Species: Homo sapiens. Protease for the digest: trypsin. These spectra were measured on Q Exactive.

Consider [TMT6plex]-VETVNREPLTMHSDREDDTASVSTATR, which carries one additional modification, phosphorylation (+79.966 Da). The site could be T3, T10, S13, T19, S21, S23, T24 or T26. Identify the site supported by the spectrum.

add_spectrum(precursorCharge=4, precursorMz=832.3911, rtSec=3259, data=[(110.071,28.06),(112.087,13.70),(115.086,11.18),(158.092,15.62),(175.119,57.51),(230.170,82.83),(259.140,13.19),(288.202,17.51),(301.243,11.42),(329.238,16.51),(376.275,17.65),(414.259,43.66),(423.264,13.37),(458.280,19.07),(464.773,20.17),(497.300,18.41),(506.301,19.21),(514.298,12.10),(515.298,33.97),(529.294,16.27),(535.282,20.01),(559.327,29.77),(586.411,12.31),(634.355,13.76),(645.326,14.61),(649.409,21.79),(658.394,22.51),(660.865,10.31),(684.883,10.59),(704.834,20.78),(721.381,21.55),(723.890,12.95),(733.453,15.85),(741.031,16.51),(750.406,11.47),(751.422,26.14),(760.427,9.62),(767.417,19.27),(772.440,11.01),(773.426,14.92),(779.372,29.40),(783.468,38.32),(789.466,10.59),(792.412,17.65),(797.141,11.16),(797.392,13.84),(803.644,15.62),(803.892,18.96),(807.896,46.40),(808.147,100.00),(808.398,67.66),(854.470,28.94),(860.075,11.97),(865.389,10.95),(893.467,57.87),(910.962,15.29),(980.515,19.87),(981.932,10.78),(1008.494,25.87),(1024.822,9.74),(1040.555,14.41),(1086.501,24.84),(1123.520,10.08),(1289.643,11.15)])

The modification is on S13: [TMT6plex]-VETVNREPLTMHS[Phospho]DREDDTASVSTATR. S13 fits b(10)^2 at 684.883 and b(11)^2 at 750.406; the alternative, T10, fails to. On the basis of y(13)^2 at 704.834, y(9) at 893.467 and y(10) at 1008.494, the site that fits is S13, not T19. y(7) at 721.381, y(9) at 893.467 and y(10) at 1008.494 can be explained by S13 but not by S21.

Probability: 98%
Fragment ions: 110.071 -> imm H, 112.087 -> imm R-NH3, 158.092 -> y(1)-NH3, 175.119 -> y(1), 230.170 -> cleaved tag, 259.140 -> y(2)-NH3, 301.243 -> a(1), 329.238 -> b(1), 458.280 -> b(2), 464.773 -> b(6)^2, 529.294 -> b(7)^2, 535.282 -> y(5), 559.327 -> b(3), 634.355 -> y(6), 658.394 -> b(4), 684.883 -> b(10)^2, 704.834 -> y(13)^2, 721.381 -> y(7), 750.406 -> b(11)^2, 772.440 -> b(5), 792.412 -> y(8), 807.896 -> prec-H3PO4^4, 808.147 -> prec-H3PO4^4 iso1, 808.398 -> prec-H3PO4^4 iso2, 865.389 -> y(16)-H3PO4^2, 893.467 -> y(9), 910.962 -> b(14)-H3PO4^2, 1008.494 -> y(10), 1040.555 -> b(7)-NH3, 1086.501 -> y(20)-H3PO4^2, 1123.520 -> y(11)